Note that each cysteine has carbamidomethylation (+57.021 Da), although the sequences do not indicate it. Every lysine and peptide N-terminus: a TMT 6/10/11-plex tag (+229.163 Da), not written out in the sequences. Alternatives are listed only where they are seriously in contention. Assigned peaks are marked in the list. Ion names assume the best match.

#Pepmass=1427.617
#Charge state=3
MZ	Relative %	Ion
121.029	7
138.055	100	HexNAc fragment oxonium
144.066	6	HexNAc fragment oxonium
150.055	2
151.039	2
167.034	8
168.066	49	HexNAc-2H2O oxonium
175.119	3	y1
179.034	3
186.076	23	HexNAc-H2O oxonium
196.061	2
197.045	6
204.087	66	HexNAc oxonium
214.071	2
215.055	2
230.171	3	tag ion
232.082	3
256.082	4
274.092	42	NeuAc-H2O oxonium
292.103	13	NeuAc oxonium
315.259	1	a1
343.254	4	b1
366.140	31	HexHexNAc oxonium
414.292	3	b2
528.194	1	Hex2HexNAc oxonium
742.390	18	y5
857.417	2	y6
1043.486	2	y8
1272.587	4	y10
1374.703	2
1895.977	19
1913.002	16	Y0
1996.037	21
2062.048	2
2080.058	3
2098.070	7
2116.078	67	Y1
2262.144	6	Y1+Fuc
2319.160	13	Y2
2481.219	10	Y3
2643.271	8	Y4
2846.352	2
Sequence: LANLTQGEDQYYLR with an N-glycan of about 2368 Da, composition not settled [good, 90%]

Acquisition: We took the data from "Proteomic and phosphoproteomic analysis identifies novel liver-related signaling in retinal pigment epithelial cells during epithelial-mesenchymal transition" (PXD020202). The material is from Homo sapiens. Sample conditions: strain: hiPSC-derived retinal pigment epithelium (from IMR-90 fibroblast iPSCs); material: cells. Digestion: trypsin. The data come from Q Exactive. Peaks come from MaxQuant's processed lists, in which most multiply charged fragments are given as 1+.